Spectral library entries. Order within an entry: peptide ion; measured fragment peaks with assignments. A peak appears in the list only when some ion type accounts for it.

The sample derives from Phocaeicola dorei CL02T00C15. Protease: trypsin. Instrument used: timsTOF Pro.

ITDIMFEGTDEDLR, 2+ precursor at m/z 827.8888
288.117	12	internal-EGT
288.203	17	y(2)
330.165	35	b(3)
415.257	18	a(4)
443.249	18	b(4)
461.207	17	internal-TDIM
574.289	37	b(5)
647.304	37	y(5)
663.314	10	y(11)++
721.373	62	b(6)
748.354	10	y(6)
805.365	31	y(7)
818.891	15	p-H2O++
819.382	10	p-NH3++
850.390	11	b(7)
916.404	18	y(8)-H2O
934.411	100	y(8)
1081.479	53	y(9)
1212.525	11	y(10)
Reliability: almost certain

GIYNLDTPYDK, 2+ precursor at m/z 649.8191
244.132	4	y(2)-H2O
250.117	5	internal-YN-CO
277.153	3	internal-IY
278.114	24	internal-YN
330.164	3	internal-LDT
334.176	6	b(3)
376.151	18	internal-PYD
391.200	9	internal-IYN
417.208	8	y(7)-H2O++
425.202	15	y(3)
431.189	15	b(4)-NH3
448.219	12	b(4)
483.235	5	y(8)++
504.245	15	y(4)-H2O
506.225	9	internal-YNLD
522.255	90	y(4)
533.306	6	a(5)
544.274	10	b(5)-NH3
556.248	17	y(9)-NH3++
561.297	11	b(5)
564.767	17	y(9)++
623.304	54	y(5)
641.308	21	p-NH3++
659.300	4	b(6)-NH3
720.320	10	y(6)-H2O
738.328	100	y(6)
777.386	6	b(7)
833.405	4	y(7)-H2O
851.412	84	y(7)
948.432	11	y(8)-NH3
965.456	73	y(8)
1111.493	8	y(9)-NH3
1128.520	37	y(9)
Reliability: almost certain

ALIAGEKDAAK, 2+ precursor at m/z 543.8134
227.175	3	internal-LI
289.193	1	y(3)
298.215	8	b(3)
369.249	5	b(4)
386.205	1	y(4)-H2O
395.208	23	y(8)++
404.212	10	y(4)
451.752	15	y(9)++
508.295	6	y(10)++
514.298	2	y(5)-H2O
532.307	13	y(5)
535.302	2	p-NH3++
643.348	2	y(6)-H2O
661.354	4	y(6)
700.353	8	y(7)-H2O
718.369	39	y(7)
771.396	5	y(8)-H2O
772.389	2	y(8)-NH3
789.408	100	y(8)
798.428	6	b(8)
841.479	4	a(9)
869.474	6	b(9)
884.483	1	y(9)-H2O
902.496	33	y(9)
940.505	2	b(10)
Reliability: almost certain